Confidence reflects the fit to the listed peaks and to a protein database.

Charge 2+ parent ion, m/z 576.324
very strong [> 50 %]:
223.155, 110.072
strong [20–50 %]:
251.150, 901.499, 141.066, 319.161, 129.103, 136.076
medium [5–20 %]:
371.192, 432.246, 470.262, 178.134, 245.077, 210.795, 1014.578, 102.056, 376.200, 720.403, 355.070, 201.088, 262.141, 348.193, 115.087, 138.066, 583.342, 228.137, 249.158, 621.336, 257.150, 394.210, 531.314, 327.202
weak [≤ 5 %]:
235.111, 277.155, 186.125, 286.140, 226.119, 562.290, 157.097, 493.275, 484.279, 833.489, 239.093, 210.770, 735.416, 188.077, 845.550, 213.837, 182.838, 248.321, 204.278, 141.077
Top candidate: HIE[+14.0157]VQVIGDK
Certainty: probable, 90%
PTMs: methylation on E3; Chemical formula: C51H86N14O16; Calculated monoisotopic mass: 1150.6346 Da; Intensity explained: 69%; Cleavages seen: 8 of 9; Protein match: Pyruvate carboxylase (pyc, Q9KWU4); Protein positions: 213-222; Protein's organism: Bacillus subtilis; Observed mass: 1150.633 Da
Ions assigned: 223.155: a2 | 110.072: H immonium | 251.150: b2 | 901.499: y8 | 319.161: y3 | 129.103: y1-H2O | 371.192: E[+14.0157]VQ internal | 432.246: y4 | 470.262: E[+14.0157]VQV internal | 1014.578: y9 | 376.200: b3-H2O | 720.403: b6 | 262.141: y2 | 621.336: b5 | 257.150: IE[+14.0157] internal | 394.210: b3 | 531.314: y5 | 327.202: VQV internal | 286.140: IGD internal | 493.275: b4 | 484.279: IE[+14.0157]VQ internal | 833.489: b7

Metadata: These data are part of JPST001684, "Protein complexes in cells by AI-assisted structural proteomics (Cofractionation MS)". Derived from Bacillus subtilis subsp. subtilis str. 168. Sample conditions: strain: 168. Digestion of the proteins employed trypsin. These spectra were measured on Q Exactive.